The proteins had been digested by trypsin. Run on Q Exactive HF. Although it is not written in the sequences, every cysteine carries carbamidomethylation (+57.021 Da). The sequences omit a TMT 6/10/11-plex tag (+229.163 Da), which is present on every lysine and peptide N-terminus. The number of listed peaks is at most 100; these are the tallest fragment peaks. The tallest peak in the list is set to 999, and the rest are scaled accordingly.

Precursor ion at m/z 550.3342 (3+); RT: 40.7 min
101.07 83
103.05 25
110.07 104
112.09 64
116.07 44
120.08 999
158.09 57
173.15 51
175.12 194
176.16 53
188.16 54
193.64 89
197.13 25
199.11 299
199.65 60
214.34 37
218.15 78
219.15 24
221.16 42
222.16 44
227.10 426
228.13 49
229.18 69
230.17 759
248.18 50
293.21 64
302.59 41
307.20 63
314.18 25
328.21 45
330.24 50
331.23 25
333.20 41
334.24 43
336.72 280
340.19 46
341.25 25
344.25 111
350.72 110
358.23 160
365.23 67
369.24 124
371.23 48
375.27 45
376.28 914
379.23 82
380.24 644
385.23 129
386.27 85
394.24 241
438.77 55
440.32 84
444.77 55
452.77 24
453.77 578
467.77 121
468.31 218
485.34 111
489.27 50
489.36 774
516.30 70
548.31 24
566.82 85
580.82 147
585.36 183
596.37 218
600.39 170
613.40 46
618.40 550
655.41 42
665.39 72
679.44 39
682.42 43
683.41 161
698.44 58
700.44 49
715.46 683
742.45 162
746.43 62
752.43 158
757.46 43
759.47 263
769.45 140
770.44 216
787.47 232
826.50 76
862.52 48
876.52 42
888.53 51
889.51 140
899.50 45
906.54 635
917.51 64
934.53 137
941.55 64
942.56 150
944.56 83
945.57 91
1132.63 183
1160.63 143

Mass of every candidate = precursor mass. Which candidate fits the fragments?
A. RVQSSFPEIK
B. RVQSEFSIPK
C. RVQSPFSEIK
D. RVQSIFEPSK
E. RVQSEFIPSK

Final answer: A, RVQSSFPEIK. Count the b and y ions that match: 20 for A, 8 for B, 14 for C, 8 for D and 8 for E.

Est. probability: 0.99
Annotated peaks: imm. F 120.08 | y1 376.28 | y2 489.36 | whole tag 230.17 | y4 715.46 | a6 906.54 | y3 618.40 | PE internal 227.10 | PE-CO internal 199.11 | a5 759.47 | b5^2 394.24 | b5 787.47 | b2-NH3 468.31 | b3-NH3 596.37 | b5-NH3 770.44 | a8 1132.63 | y3-H2O 600.39 | b4-NH3 683.41 | y4^2 358.23 | b8^2 580.82 | b8 1160.63 | b5-H2O 769.45 | b6 934.53 | b5-H2O^2 385.23 | b6^2 467.77 | b2 485.34 | b4^2 350.72 | b1^2 193.64 | b1 386.27 | imm. Q 101.07 | b7^2 516.30 | b6-NH3 917.51 | imm. R-NH3 112.09 | b3^2 307.20 | b4 700.44 | VQ internal 228.13 | y5 862.52 | b3 613.40 | PEI internal 340.19 | b4-H2O 682.42